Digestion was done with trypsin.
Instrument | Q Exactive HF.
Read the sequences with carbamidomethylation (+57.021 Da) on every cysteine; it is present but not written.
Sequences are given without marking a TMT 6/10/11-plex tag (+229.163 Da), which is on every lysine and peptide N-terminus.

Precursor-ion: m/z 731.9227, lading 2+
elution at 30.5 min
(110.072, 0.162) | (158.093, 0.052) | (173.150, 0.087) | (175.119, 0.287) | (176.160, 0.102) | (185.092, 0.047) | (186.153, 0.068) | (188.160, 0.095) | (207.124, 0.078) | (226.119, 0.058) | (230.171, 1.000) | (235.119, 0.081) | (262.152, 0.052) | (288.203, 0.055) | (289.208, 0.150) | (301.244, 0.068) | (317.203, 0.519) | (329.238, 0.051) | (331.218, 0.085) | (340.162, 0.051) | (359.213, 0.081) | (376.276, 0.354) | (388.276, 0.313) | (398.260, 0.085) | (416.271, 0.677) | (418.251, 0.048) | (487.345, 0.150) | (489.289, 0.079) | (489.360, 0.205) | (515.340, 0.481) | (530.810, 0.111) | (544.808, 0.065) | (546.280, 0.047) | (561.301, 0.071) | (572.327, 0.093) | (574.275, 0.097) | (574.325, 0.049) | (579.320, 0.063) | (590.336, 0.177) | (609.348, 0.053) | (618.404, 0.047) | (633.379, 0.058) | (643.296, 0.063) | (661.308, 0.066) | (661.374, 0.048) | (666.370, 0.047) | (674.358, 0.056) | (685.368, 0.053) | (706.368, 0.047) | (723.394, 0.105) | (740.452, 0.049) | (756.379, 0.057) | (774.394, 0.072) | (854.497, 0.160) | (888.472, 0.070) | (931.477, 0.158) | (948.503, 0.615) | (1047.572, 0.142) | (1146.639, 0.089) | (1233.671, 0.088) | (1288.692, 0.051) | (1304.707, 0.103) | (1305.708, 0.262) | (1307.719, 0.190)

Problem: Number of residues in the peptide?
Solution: 12 residues.

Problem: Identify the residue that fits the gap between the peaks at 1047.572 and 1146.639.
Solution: The interval measures 99.067 and matches valine (V), residue mass 99.068.

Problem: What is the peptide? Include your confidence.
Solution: SVVPQGGPHSLR (0.99)

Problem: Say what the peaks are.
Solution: 175.119 [y(1)]; 288.203 [y(2)]; 609.348 [y(5)]; 666.370 [y(6)]; 723.394 [y(7)]; 948.503 [y(9)]; 1047.572 [y(10)]; 1146.639 [y(11)]; 317.203 [b(1)]; 416.271 [b(2)]; 515.340 [b(3)]; 740.452 [b(5)]; 854.497 [b(7)]; 544.808 [b(9)^2+]; 158.093 [y(1)-NH3]; 706.368 [y(7)-NH3]; 931.477 [y(9)-NH3]; 398.260 [b(2)-H2O]; 579.320 [b(10)-H2O^2+]; 289.208 [a(1)]; 388.276 [a(2)]; 487.345 [a(3)]; 207.124 [internal PH-CO]; 226.119 [internal PQ]; 235.119 [internal PH]; 340.162 [internal PQGG]; 574.275 [internal PQGGPH]; 110.072 [imm. H]; 230.171 [tag ion]